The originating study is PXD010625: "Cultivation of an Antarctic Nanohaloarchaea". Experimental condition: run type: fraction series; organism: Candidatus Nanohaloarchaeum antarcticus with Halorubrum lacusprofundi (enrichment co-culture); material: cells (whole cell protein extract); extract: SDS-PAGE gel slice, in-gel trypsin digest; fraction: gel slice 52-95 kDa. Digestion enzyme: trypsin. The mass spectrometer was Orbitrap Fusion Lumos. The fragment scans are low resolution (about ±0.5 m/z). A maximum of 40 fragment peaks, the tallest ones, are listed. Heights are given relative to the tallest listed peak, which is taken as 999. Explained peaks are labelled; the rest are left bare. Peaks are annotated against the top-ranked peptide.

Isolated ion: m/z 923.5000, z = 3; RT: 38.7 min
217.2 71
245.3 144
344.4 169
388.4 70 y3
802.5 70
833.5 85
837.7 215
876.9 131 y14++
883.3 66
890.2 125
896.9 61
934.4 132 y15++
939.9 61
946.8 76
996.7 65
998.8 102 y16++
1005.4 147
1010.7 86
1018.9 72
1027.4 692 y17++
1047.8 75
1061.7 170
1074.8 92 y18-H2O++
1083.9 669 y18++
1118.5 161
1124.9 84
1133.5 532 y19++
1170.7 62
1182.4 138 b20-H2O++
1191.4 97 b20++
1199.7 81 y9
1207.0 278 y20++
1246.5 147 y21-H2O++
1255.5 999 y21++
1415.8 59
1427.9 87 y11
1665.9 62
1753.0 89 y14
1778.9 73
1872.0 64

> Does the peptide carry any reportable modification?
No.

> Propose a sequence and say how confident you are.
MKPFVIGENPLDIDRLYEHLIQK
Certainty: 99%

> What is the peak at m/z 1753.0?
The annotation at m/z 1753.0 is y14, which stands for the last 14 residues (PLDIDRLYEHLIQK), charge 1+.

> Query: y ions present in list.
y3, y9, y11, y14, y15, y16, y17, y18, y19, y20 and y21.

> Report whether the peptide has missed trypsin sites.
The count is 1, after R15.